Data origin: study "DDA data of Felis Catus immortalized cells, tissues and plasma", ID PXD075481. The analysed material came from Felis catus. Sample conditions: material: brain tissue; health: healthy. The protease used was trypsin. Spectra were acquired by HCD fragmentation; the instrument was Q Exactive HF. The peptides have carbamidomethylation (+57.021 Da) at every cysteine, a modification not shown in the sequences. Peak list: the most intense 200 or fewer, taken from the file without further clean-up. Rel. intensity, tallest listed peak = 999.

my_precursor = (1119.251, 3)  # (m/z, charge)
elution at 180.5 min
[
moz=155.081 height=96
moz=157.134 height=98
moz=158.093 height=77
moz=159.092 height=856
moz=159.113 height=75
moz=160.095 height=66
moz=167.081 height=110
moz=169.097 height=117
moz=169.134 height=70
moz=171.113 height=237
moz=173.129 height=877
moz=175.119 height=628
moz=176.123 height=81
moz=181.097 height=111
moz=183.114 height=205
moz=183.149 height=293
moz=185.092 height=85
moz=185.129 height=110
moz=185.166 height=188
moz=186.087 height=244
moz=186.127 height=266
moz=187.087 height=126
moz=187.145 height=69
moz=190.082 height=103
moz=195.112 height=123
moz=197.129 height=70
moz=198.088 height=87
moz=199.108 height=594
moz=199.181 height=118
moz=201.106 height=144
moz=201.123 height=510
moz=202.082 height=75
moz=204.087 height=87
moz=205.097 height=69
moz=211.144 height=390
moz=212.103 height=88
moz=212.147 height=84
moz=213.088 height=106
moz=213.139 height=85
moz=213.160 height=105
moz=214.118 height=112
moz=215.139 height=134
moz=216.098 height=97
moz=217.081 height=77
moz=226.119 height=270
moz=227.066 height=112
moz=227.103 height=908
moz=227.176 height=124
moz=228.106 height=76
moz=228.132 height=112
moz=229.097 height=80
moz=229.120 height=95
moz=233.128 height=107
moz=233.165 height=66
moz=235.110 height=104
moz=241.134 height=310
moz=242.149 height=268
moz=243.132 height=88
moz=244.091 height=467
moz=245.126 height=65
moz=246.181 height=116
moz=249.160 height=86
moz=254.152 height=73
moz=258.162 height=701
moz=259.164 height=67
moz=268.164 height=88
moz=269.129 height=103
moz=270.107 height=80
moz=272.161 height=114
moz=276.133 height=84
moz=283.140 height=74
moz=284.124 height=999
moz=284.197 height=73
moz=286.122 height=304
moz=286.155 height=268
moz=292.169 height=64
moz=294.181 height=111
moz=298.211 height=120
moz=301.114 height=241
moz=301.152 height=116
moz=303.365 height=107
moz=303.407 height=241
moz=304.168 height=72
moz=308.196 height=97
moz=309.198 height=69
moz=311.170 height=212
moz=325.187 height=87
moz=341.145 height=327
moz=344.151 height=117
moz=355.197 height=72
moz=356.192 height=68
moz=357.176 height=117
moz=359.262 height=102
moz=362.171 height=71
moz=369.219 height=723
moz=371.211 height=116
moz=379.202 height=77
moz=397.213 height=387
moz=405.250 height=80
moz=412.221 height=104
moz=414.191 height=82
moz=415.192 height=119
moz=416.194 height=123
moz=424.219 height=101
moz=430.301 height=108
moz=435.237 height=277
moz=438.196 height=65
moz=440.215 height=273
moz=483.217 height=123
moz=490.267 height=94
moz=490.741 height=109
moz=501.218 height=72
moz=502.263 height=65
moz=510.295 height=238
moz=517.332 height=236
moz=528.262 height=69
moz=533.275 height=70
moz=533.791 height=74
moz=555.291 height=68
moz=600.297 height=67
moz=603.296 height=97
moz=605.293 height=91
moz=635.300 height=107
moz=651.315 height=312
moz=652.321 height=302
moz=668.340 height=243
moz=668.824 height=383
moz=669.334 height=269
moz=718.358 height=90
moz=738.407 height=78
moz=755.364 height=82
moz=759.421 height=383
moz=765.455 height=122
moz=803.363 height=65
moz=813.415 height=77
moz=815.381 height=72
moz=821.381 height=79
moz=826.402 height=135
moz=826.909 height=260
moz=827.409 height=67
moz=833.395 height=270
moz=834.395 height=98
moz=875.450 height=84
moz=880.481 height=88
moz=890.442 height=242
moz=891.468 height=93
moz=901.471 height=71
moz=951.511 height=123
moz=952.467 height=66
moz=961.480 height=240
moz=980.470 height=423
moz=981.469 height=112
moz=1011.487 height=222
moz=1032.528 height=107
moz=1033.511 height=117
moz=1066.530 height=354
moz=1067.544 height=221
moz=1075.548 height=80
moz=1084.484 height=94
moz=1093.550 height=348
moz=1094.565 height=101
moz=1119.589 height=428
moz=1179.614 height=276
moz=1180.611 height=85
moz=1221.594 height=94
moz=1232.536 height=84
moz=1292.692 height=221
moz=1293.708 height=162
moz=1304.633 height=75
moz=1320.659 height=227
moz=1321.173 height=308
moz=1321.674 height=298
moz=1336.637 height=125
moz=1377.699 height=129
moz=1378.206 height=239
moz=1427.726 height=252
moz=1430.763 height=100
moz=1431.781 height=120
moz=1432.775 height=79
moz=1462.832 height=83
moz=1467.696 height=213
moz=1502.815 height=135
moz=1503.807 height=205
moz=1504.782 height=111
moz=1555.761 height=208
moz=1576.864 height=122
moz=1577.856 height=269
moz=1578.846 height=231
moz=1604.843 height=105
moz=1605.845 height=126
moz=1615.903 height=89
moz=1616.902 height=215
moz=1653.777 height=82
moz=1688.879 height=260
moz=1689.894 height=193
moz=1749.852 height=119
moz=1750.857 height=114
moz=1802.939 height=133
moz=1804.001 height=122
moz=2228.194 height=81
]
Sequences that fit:
1) SIPTYKDLDFIQDMPEGLLLDADTFSALVK, fairly confident
Modifications: none | Molecular formula: C153H239N33O49S | Bonds covered: 14 of 29 | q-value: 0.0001 | From protein: PIPK domain-containing protein (PIP5K1C, A0ABI8AS82) | Neutral mass: 3354.731 Da | Order not shown by the fragments: S1-I2, P3-D9, F10-M14, P15-E16, G17-L18, T24-F25, V29-K30
Assignments:
173.129 → a2
201.123 → b2
1066.530 → y10
1179.614 → y11
1688.879 → y16
517.332 → y5
1292.692 → y12
1555.761 → b28++
183.114 → b2-H2O
1689.894 → y16 13C
1802.939 → y17-NH3
951.511 → y9
765.455 → y7
1033.511 → b9
246.181 → y2
430.301 → y4
359.262 → y3
880.481 → y8
1180.611 → y11 13C
1462.832 → y14
901.471 → b8-NH3